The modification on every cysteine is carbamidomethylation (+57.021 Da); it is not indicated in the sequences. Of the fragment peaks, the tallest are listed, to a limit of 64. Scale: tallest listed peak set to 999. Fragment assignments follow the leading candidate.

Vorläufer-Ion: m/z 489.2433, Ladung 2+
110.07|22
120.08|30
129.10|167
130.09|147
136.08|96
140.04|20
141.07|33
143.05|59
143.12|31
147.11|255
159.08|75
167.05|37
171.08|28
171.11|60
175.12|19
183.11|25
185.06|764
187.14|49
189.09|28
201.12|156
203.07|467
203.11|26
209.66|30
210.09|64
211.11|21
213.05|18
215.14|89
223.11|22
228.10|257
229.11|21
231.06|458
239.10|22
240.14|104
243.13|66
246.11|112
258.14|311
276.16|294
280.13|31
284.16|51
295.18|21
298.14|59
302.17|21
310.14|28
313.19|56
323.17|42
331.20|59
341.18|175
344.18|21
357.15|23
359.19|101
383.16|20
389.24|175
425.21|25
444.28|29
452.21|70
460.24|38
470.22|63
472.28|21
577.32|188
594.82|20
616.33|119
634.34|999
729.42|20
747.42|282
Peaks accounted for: 147.11 [y1 +K]; 276.16 [y2 +E]; 389.24 [y3 +L]; 577.32 [y5 +ST]; 634.34 [y6 +G]; 747.42 [y7 +L]; 231.06 [b2 +DD]; 129.10 [y1-H2O]; 130.09 [y1-NH3]; 258.14 [y2-H2O]; 616.33 [y6-H2O]; 729.42 [y7-H2O]; 213.05 [b2-H2O]; 203.07 [a2]; 143.12 [LG-CO internal]; 171.11 [LG internal]; 187.14 [TL-CO internal]; 189.09 [ST internal]; 215.14 [TL internal]; 228.10 [GST-H2O internal]; 243.13 [LE internal]; 246.11 [GST internal]; 284.16 [STL-H2O internal]; 302.17 [STL internal]; 344.18 [TLE internal]; 359.19 [LGST internal]
Leading candidate: DDLGSTLEK [0.99]
Molecular formula: C40H68N10O18
Calculated monoisotopic mass: 976.4713 Da
Precursor error: +0.8 ppm
Order taken from the database: S5-T6

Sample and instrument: organism=Rattus norvegicus. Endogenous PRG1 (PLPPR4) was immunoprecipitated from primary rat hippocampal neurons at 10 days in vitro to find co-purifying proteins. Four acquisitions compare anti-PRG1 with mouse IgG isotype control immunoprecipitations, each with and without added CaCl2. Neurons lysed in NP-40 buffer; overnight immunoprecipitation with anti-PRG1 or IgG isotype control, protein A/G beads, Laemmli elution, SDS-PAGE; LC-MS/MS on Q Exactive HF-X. Protease for the digest: trypsin. Instrument used: Q Exactive HF-X. Processing: isotope clusters collapsed and converted to charge 1; other peaks left as measured.